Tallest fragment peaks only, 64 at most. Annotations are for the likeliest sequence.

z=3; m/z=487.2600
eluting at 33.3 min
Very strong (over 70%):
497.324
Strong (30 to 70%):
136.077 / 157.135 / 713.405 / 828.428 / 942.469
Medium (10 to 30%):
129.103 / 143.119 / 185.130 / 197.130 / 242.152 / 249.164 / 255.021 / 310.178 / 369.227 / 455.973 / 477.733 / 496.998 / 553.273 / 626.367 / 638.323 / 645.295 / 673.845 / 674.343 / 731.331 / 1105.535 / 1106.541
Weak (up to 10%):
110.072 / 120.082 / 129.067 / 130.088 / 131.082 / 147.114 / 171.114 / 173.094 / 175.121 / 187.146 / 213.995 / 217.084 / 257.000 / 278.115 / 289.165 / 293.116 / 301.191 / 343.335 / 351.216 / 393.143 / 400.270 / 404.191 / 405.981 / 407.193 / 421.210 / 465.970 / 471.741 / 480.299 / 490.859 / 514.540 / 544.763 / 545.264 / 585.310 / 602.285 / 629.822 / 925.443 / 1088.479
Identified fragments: {"y1": 147.114, "y3": 400.270, "y4": 497.324, "y4 2+": 249.164, "y5": 626.367, "y6": 713.405, "y7": 828.428, "y8": 942.469, "y8 2+": 471.741, "y9": 1105.535, "y9 2+": 553.273, "y11 2+": 638.323, "y12 2+": 673.845, "b2": 185.130, "b3": 242.152, "y1-H2O": 129.103, "y1-NH3": 130.088, "y4-NH3": 480.299, "y8-NH3": 925.443, "y9-NH3 2+": 544.763, "a2": 157.135, "internal AG": 129.067, "internal GL-CO": 143.119, "internal GL": 171.114, "internal SE": 217.084, "internal YN": 278.115, "internal PPR": 351.216, "internal YND": 393.143, "imm. Y": 136.077, "y12 2+ M+1": 674.343, "y9 M+1": 1106.541}
Candidates, best first:
  IAGLYNDSEPPRK	0.99
Modified residues: none
Molecular formula: C64H102N18O21
Precursor mass error: +7.9 ppm
Matched intensity: 70%
From protein: SAGA-associated factor 29 (SGF29, Q96ES7)
Protein's organism: Homo sapiens

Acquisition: Sample species: Homo sapiens. The proteins were cleaved with trypsin. Peptide fragmentation: HCD.